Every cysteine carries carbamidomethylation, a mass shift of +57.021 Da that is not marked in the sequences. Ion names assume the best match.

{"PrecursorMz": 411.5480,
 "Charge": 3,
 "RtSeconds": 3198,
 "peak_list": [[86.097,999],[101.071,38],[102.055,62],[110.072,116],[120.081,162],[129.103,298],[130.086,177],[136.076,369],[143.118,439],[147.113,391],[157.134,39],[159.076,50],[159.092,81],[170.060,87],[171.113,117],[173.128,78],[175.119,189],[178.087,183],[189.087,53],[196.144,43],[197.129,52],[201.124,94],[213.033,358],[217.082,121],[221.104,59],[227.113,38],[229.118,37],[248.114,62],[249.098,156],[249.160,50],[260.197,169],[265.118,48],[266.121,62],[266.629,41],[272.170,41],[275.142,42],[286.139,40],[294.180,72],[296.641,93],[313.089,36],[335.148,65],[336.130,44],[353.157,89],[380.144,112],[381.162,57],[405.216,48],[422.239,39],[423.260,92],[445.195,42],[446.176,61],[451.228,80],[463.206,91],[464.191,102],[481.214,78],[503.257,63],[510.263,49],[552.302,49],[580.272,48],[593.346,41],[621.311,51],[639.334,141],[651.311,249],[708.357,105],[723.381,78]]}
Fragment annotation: imm. L/I (86.097), a1 (101.071), imm. E (102.055), imm. H (110.072), y1-H2O (129.103), y1-NH3 (130.086), imm. Y (136.076), y1 (147.113), internal IS-CO (173.128), internal SE-CO (189.087), internal IS (201.124), internal SE (217.082), b2-H2O (248.114), b2-NH3 (249.098), y2 (260.197), b2 (266.121), b3-H2O (335.148), b3-NH3 (336.130), b3 (353.157), internal SEY (380.144), y3 (423.260), b4-H2O (463.206), b4-NH3 (464.191), b4 (481.214), y4 (552.302), y5 (639.334)
Sequence: QHSQISEYLK, 99%
Mods: none; Calculated mass: 1231.6197 Da; Error: +2.0 ppm; Intensity explained: 55%; Cleavages seen: 8 of 9; Source protein: Probable mannose-6-phosphate isomerase (ZK632.4, P34650); Precursor neutral mass: 1231.622 Da; Residues whose order the peaks leave open: Q1-H2

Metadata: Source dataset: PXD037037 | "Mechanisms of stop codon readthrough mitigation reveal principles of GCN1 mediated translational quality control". Species in the dataset: Caenorhabditis elegans and Homo sapiens. Digestion: trypsin. Spectra were acquired by HCD fragmentation; the instrument was Q Exactive HF.